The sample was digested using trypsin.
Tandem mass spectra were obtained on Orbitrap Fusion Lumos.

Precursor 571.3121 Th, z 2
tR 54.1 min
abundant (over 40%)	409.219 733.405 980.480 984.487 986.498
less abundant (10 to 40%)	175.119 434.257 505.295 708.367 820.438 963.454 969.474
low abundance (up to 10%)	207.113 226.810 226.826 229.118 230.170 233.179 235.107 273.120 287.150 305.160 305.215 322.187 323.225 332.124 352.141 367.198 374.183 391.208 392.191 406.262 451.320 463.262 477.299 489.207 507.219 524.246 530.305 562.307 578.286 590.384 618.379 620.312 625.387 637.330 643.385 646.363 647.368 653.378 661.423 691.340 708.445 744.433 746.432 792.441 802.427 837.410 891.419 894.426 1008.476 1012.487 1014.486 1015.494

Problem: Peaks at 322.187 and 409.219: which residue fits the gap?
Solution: The step is 87.032; serine (S) has residue mass 87.032 and matches it.

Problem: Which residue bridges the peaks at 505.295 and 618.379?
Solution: Delta = 113.084; match: leucine or isoleucine (L/I) (residue mass 113.084).

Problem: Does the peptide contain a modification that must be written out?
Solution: Yes, this peptide carries a TMTpro tag on the N-terminus.

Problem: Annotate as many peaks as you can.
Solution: y1 175.12 | y2 322.19 | y3 409.22 | y4 524.25 | y5 637.33 | y6 708.37 | b1 434.26 | b2 505.30 | b3 618.38 | b4 733.41 | b5 820.44 | y2-NH3 305.16 | y3-H2O 391.21 | y3-NH3 392.19 | y4-NH3 507.22 | y6-NH3 691.34 | b5-H2O 802.43 | a1 406.26 | a2 477.30 | a3 590.38 | a5 792.44 | parent-H2O++ 562.31 | SF-CO internal 207.11 | LD internal 229.12 | SF internal 235.11 | cleaved tag 305.22

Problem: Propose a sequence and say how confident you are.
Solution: {"(tmtpro)-EALDSFR": "confident"}

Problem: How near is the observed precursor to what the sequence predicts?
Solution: The expected m/z is 571.3123, making the error -0.3 ppm.